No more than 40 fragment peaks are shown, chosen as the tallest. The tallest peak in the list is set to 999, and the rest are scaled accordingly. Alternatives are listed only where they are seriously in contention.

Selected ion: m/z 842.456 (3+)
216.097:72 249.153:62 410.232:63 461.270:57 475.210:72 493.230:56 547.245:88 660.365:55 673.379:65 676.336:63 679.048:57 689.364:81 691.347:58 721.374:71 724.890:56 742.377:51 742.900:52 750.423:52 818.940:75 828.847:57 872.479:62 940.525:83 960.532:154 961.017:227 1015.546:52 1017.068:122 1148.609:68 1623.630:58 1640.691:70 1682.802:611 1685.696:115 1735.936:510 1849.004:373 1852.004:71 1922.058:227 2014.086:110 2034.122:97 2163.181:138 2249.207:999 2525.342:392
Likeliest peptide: YISEIAITTRPHQIVMPSAIER (prob. 90%)
PTMs: none
Matched intensity: 50%
Species: Mus musculus
Neutral mass: 2524.346 Da
Order taken from the database: Y1-I2, S3-E4, T8-R10, P11-Q13, I14-R22
Peak labels: y(20) 2249.207 | y(15) 1735.936 | p 2525.342 | y(16) 1849.004 | y(17)^2 960.532 | y(18)^2 1017.068 | y(12)^2 689.364 | b(4)-18 475.210 | b(10) 1148.609 | b(4) 493.230 | y(9) 1015.546

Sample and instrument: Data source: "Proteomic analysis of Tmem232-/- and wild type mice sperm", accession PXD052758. The analysed material came from Mus musculus. Experimental condition: material: sperm from caudal epididymis; time: 8 weeks old; multiplexed genotypes: Tmem232 knockout and wild type. The enzyme used for digestion was trypsin. Recorded on timsTOF Pro. Fragment m/z values are singly charged equivalents where a charge could be assigned, and as recorded otherwise.